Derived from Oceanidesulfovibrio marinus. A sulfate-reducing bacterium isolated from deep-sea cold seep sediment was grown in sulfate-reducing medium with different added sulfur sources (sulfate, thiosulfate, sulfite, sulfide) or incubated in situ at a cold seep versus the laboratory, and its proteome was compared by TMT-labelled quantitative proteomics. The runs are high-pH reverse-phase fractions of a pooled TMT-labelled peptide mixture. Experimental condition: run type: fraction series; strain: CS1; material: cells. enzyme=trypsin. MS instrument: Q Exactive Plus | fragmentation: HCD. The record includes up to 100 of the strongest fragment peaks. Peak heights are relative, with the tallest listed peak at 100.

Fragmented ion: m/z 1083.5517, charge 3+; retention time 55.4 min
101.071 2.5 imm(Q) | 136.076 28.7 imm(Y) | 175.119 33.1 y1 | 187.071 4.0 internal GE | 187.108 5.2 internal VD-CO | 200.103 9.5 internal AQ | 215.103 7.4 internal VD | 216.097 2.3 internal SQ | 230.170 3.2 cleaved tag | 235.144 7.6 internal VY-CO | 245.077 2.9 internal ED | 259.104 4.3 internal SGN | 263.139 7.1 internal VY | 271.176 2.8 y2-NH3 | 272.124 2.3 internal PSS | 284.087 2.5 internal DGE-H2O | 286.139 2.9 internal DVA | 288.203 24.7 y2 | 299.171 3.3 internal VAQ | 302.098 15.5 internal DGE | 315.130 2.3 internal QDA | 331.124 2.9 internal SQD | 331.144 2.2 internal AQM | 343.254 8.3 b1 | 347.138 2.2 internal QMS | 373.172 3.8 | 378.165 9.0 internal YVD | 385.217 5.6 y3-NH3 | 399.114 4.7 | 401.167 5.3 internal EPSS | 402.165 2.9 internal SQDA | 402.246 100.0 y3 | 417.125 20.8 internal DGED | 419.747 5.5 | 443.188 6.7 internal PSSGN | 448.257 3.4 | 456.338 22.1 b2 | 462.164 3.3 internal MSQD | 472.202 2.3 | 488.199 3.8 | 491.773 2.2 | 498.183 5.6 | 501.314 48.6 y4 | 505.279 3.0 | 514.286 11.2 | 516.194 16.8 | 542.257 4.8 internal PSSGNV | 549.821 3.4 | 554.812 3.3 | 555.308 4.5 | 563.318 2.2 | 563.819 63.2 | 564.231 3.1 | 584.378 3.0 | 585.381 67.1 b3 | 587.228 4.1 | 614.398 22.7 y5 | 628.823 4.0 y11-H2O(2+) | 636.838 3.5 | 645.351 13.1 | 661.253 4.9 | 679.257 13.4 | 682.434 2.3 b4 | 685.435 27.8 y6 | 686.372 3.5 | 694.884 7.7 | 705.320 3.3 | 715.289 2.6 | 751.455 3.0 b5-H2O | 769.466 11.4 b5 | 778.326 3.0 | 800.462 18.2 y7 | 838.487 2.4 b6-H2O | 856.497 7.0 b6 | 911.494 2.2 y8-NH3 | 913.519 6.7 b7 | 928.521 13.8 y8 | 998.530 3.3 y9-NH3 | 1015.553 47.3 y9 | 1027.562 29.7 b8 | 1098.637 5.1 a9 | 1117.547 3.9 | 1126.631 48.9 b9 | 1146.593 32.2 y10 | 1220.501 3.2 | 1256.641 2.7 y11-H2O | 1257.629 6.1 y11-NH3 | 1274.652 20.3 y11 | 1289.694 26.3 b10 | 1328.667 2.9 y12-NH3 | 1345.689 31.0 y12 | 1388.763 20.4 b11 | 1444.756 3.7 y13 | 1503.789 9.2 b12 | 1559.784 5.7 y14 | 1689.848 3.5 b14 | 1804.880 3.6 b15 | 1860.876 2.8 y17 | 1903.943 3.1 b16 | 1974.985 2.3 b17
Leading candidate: [TMT6plex]-LIEPSSGNVYVDGEDVAQMSQDALVNLR 0.99
PTMs: a TMT 6/10/11-plex tag on the N-terminus
Theoretical neutral mass: 3247.6234 Da
Error: +3.0 ppm
Bond coverage: 26 of 27
Neutral mass: 3247.633 Da
Residues whose order the peaks leave open: G13-E14